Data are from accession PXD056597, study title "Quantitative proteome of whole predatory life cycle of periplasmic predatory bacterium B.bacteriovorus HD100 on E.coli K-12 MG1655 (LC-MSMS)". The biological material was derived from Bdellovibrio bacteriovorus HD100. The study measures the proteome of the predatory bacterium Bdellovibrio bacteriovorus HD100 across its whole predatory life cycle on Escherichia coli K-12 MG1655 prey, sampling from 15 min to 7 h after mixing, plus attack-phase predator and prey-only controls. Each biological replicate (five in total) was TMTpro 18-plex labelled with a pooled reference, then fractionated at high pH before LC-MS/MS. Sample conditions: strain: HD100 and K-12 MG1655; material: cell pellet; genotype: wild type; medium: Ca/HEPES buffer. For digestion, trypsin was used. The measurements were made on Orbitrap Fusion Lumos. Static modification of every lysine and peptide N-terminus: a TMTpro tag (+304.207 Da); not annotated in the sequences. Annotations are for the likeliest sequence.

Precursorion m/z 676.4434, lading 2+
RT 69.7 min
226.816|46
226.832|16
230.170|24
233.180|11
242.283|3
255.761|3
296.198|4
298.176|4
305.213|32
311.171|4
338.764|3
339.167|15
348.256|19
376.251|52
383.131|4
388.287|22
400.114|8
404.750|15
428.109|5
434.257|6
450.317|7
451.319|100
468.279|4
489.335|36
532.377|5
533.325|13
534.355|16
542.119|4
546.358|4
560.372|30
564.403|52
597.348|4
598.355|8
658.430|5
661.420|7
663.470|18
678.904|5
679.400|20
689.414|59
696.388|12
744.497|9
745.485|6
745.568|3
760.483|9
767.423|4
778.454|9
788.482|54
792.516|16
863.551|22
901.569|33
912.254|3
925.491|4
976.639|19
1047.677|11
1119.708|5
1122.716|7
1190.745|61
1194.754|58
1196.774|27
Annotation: 451.319 y(1) +K | 564.403 y(2) +L | 663.470 y(3) +V | 792.516 y(4) +E | 863.551 y(5) +A | 976.639 y(6) +L | 376.251 b(1) +A | 489.335 b(2) +L | 560.372 b(3) +A | 689.414 b(4) +E | 788.482 b(5) +V | 901.569 b(6) +L | 348.256 a(1) | 532.377 a(3) | 661.420 a(4) | 760.483 a(5) | 305.213 whole tag
Matches:
1) ALAEVLK (confidence 60%)
2) ALAEVIK (confidence 35%)
The I/L forms fit the peaks equally well.